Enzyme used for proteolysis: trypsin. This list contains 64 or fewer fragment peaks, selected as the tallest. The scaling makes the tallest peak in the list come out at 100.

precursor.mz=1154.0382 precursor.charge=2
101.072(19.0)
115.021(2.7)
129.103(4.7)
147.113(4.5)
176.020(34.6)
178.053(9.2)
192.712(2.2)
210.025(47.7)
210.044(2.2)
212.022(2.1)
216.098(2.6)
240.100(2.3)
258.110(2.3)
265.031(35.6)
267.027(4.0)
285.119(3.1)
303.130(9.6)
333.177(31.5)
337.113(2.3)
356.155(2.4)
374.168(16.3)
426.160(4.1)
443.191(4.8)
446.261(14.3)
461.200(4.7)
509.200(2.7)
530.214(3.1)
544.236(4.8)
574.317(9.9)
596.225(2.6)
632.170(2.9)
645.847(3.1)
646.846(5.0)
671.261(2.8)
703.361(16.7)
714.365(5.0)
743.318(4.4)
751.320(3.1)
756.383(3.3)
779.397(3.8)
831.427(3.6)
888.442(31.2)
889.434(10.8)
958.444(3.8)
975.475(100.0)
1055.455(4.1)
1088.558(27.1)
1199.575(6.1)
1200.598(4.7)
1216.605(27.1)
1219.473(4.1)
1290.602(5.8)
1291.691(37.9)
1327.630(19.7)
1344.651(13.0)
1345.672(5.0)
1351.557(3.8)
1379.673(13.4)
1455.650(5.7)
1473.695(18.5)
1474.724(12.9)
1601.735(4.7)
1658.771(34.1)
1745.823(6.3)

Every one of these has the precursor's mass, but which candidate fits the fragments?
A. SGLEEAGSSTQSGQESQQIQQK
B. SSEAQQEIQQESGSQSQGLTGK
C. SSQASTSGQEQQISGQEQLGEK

Option C, SSQASTSGQEQQISGQEQLGEK.

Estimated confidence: 99%
Marked peaks:
101.07	imm(Q)
129.10	y1-H2O
147.11	y1
216.10	SQ internal
240.10	QE-H2O internal
258.11	QE internal
285.12	b3-H2O
303.13	b3
333.18	y3
356.16	b4-H2O
374.17	b4
443.19	b5-H2O
446.26	y4
461.20	b5
544.24	b6-H2O
574.32	y5
703.36	y6
831.43	y7
888.44	y8
958.44	y9-NH3
975.48	y9
1088.56	y10
1199.58	y11-NH3
1216.61	y11
1327.63	y12-NH3
1344.65	y12
1473.70	y13
1658.77	y15
1745.82	y16